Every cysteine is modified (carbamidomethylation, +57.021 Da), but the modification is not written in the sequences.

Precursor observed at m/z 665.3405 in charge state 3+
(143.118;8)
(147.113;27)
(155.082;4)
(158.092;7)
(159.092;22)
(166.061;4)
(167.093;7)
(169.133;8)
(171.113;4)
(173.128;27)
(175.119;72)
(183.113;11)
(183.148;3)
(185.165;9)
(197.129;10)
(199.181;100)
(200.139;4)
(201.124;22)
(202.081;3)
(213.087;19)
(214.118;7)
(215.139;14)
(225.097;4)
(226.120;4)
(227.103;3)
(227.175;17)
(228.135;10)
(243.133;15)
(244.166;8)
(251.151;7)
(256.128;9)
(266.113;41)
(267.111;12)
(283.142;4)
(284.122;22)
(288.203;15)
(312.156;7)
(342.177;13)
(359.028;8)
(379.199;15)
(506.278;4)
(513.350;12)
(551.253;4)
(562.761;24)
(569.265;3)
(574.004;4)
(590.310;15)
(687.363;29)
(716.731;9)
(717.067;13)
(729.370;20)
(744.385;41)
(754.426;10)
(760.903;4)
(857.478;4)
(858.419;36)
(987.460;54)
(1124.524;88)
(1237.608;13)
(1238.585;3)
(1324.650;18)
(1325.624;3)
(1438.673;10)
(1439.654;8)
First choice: LIETVNSIHEEMFYLR
Confidence: 0.99
Mods: none | Chemical formula: C90H140N22O27S | Precursor error: +0.9 ppm | Intensity explained: 57% | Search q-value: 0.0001 | Precursor neutral mass: 1993.000 Da
Explained peaks:
175.119	y1
288.203	y2
729.370	y5
858.419	y6
987.460	y7
1124.524	y8
562.761	y8++
1237.608	y9
1324.650	y10
1438.673	y11
227.175	b2
158.092	y1-NH3
199.181	a2
173.128	internal TV-CO
183.113	internal TV-H2O
201.124	internal TV
202.081	internal NS
214.118	internal VN
215.139	internal IE-CO
243.133	internal IE
251.151	internal IH
267.111	internal HE

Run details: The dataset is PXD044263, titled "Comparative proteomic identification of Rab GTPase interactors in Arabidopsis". Species of origin: Arabidopsis thaliana. The peptides come from proteins digested with trypsin. Acquisition instrument: Q Exactive.